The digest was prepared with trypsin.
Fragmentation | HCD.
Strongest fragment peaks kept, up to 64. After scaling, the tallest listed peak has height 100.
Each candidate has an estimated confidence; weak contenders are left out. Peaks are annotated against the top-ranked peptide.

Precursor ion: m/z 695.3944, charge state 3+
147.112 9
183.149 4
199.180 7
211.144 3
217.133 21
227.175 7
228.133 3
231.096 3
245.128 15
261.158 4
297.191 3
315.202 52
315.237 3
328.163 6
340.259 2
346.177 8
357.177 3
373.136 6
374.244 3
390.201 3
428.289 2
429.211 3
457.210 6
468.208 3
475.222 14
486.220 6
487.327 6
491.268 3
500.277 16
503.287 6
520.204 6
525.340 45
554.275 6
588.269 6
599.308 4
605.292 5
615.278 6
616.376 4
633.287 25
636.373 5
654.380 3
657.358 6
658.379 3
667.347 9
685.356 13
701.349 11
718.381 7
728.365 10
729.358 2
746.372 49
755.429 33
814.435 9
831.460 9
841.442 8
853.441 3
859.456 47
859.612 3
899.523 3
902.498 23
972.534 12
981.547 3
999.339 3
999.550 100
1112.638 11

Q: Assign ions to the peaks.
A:
m/z 147.112: y1
m/z 183.149: internal LP-CO
m/z 199.180: internal LL-CO
m/z 211.144: internal LP
m/z 217.133: internal PF-CO
m/z 227.175: internal LL
m/z 228.133: b3
m/z 231.096: internal TE
m/z 245.128: internal PF
m/z 261.158: internal FL
m/z 297.191: y3-H2O
m/z 315.202: y3
m/z 328.163: internal PFT-H2O
m/z 340.259: internal LLI
m/z 346.177: internal PFT
m/z 357.177: b4
m/z 373.136: internal GGEE
m/z 374.244: internal FLL
m/z 390.201: internal EFL
m/z 428.289: y4
m/z 468.208: b5-H2O
m/z 475.222: internal PFTE
m/z 486.220: b5
m/z 487.327: internal FLLI
m/z 491.268: y9-H2O 2+
m/z 500.277: y9 2+
m/z 503.287: internal EFLL
m/z 525.340: y5
m/z 605.292: a6
m/z 615.278: b6-H2O
m/z 633.287: b6
m/z 636.373: y6-H2O
m/z 654.380: y6
m/z 685.356: internal PFTEPL
m/z 718.381: a7
m/z 728.365: b7-H2O
m/z 746.372: b7
m/z 755.429: y7
m/z 831.460: a8
m/z 841.442: b8-H2O
m/z 859.456: b8
m/z 902.498: y8
m/z 972.534: b9
m/z 981.547: y9-H2O
m/z 999.550: y9
m/z 1112.638: y10

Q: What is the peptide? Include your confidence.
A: IGGEEFLLILPFTEPLPAK
Chance of being right: 0.99

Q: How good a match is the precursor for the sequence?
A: Calculated m/z 695.3941 implies an error of +0.4 ppm.